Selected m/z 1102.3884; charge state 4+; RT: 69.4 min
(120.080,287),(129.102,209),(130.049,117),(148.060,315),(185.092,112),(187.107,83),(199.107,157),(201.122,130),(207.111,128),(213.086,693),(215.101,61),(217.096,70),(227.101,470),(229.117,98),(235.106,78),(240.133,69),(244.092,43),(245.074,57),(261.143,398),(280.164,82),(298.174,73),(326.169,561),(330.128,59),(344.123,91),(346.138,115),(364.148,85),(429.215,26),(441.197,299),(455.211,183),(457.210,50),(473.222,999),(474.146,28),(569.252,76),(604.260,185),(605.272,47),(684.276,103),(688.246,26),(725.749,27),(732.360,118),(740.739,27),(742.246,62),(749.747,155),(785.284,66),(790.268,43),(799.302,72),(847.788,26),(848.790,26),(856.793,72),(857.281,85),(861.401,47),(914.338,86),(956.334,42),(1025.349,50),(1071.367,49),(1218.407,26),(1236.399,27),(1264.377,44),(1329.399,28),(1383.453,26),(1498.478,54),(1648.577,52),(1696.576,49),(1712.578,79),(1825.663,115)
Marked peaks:
y1 +E	148.060
y2 +L	261.143
y4 +PD	473.222
y5 +M	604.260
y6 +K	732.360
y7 +E	861.401
b2 +FS	235.106
b3 +E	364.148
b8	1025.349
b12	1383.453
b13 +D	1498.478
b13^2	749.747
b15 +VD	1712.578
b15^2	856.793
b16 +L	1825.663
y1-H2O	130.049
y4-H2O	455.211
b2-H2O	217.096
b3-H2O	346.138
b11-H2O	1236.399
b13-H2O^2	740.739
b14-H2O^2	790.268
b15-CH4SO	1648.577
b15-H2O^2	847.788
a2	207.111
internal-PD-CO	185.092
internal-DV-CO	187.107
internal-PE-CO	199.107
internal-DL-CO	201.122
internal-PD	213.086
internal-DV	215.101
internal-PE	227.101
internal-DL	229.117
internal-QD	244.092
internal-DE	245.074
internal-DLP	326.169
internal-DVD	330.128
internal-MPD	344.123
internal-PEVD	441.197
internal-MPDL	457.210
internal-PEVDGA	569.252
immonium F	120.080
Hits:
#1 FSEMMDHM[Oxidation]GGDEDVDLPEVDGADDDS[Phospho]QDS[Phospho]DDEKMPDLE (prob. 0.40)
#2 FSEMM[Oxidation]DHMGGDEDVDLPEVDGADDDS[Phospho]QDS[Phospho]DDEKMPDLE (prob. 0.30)
#3 FSEM[Oxidation]MDHMGGDEDVDLPEVDGADDDS[Phospho]QDS[Phospho]DDEKMPDLE (prob. 0.15)
Localization is not certain.
Taxon: Mus musculus
Measured neutral mass: 4405.524 Da

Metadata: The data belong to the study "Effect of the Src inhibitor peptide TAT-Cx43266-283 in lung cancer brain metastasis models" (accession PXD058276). Origin (species): Mus musculus. Sample details: extract: phosphopeptides (titanium dioxide enrichment). Peptides were produced with trypsin as the protease. The measurements were made on Q Exactive.